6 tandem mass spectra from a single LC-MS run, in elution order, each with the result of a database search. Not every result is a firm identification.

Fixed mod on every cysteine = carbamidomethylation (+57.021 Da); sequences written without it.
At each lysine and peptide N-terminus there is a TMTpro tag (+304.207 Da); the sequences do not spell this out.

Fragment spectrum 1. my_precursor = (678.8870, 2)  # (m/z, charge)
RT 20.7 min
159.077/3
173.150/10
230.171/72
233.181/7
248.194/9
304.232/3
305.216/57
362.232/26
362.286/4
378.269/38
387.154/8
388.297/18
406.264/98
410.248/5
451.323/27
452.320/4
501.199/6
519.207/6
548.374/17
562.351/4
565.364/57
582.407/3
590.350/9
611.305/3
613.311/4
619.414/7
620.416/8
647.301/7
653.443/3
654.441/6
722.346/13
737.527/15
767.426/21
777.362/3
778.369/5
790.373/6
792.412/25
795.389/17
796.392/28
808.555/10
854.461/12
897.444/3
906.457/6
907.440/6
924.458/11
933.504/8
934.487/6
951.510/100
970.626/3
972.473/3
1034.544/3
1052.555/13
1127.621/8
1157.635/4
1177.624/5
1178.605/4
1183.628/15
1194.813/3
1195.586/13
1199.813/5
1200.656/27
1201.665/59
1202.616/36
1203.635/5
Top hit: TPSSDNK - leaning, 65%
Peak assignments:
  451.323 y1
  565.364 y2
  767.426 y4
  854.461 y5
  951.510 y6
  406.264 b1
  590.350 b3
  792.412 b5
  906.457 b6
  933.504 y6-H2O
  934.487 y6-NH3
  378.269 a1
  562.351 a3
  387.154 int. PSSD
  501.199 int. PSSDN
  305.216 cleaved tag

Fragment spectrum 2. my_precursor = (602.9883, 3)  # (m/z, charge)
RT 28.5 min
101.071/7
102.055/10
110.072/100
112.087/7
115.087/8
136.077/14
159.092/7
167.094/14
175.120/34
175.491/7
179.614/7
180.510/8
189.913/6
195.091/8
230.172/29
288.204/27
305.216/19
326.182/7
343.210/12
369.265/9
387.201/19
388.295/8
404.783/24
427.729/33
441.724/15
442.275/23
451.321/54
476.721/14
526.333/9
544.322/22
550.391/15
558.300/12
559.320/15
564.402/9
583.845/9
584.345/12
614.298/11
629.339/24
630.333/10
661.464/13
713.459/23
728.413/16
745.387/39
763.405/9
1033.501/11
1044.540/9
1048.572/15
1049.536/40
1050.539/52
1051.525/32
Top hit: unknown

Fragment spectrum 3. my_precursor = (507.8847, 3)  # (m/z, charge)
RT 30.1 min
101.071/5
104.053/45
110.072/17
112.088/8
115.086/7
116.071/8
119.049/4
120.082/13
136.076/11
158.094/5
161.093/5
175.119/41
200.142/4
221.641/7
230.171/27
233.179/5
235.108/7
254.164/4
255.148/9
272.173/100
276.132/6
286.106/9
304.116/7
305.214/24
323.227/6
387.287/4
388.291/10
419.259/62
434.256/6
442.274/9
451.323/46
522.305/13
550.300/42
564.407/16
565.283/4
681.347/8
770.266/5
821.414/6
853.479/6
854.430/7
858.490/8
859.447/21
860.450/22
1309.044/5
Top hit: no confident match

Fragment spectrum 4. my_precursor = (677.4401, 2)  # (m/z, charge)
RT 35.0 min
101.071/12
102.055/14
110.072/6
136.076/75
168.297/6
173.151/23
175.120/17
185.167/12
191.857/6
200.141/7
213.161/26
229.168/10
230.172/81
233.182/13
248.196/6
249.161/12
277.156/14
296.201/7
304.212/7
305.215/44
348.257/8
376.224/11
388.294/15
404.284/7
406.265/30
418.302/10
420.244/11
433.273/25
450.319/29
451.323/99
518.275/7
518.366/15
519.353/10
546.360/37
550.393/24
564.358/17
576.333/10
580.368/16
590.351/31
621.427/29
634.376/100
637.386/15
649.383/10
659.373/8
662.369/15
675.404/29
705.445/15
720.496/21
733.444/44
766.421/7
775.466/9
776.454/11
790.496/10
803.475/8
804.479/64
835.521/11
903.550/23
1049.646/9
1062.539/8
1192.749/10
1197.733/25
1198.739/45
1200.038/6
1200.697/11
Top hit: TLDVAVK - fairly confident, 90%
Explained intensity: 38%; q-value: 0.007; Protein: Extended synaptotagmin-2 (Esyt2, Q3TZZ7)
Peak assignments:
  451.323 y1
  550.393 y2
  621.427 y3
  720.496 y4
  835.521 y5
  406.265 b1
  519.353 b2
  634.376 b3
  733.444 b4
  804.479 b5
  903.550 b6
  705.445 a4
  305.215 cleaved tag

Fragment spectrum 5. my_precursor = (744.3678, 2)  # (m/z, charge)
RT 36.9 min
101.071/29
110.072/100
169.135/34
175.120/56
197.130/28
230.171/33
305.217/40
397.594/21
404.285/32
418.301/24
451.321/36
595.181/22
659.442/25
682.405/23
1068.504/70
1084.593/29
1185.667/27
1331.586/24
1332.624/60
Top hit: no confident match

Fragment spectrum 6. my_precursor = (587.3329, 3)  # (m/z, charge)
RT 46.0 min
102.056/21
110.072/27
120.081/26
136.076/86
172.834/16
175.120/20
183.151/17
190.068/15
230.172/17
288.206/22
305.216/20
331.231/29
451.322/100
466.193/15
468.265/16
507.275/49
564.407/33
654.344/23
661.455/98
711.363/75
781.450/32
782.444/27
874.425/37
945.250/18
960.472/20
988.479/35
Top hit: not identified

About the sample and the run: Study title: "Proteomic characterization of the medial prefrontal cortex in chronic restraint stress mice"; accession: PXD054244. This sample is of Mus musculus origin. Digested with trypsin. Note that the instrument was Orbitrap Fusion Lumos.